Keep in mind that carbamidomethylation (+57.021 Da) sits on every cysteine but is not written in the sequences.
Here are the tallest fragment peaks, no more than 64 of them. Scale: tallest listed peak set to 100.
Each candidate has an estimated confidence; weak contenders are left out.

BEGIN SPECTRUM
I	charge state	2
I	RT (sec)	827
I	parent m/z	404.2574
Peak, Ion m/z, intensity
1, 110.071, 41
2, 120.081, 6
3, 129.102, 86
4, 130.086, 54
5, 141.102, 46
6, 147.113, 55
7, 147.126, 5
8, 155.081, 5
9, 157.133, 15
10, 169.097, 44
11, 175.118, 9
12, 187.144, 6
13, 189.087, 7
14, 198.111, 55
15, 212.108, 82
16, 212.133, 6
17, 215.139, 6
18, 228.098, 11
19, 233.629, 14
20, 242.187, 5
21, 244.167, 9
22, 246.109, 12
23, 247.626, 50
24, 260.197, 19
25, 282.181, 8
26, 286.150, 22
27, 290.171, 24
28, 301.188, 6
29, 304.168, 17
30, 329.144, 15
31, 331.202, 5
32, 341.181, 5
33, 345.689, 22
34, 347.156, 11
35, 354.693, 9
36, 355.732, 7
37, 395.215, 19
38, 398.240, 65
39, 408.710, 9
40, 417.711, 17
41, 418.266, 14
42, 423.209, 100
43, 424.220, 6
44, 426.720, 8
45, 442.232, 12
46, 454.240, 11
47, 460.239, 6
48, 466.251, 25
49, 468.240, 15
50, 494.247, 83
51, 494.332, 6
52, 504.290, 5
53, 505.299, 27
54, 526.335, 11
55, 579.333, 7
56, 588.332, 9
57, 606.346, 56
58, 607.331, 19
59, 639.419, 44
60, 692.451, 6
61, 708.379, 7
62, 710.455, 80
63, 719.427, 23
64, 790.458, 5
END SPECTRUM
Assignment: PALKPGPK, probability 0.99
Chemical formula: C38H66N10O9; Error: -1.5 ppm; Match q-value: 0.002; Source protein: Microtubule-associated protein 4 (Map4, P27546); Protein's organism: Mus musculus; Neutral mass: 806.500 Da; Termini: one end was not made by the enzyme; Order not shown by the fragments: none
Fragment matches:
| m/z | ion |
|---|---|
| 147.113 | y1 +K |
| 244.167 | y2 +P |
| 301.188 | y3 +G |
| 398.240 | y4 +P |
| 526.335 | y5 +K |
| 639.419 | y6 +L |
| 710.455 | y7 +A |
| 355.732 | y7++ |
| 169.097 | b2 +PA |
| 282.181 | b3 +L |
| 331.202 | b7++ |
| 129.102 | y1-H2O |
| 130.086 | y1-NH3 |
| 141.102 | a2 |

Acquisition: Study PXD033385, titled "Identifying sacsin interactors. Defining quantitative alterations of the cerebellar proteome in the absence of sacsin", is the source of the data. Organisms in this study: Homo sapiens and Mus musculus. Recorded for this sample: strain: C57BL/6; material: cerebellum; genotype: wild type; extract: whole tissue lysate (8 M urea); method: Orbitrap Exploris 480. Digestion was done with trypsin. Spectra were acquired by HCD fragmentation.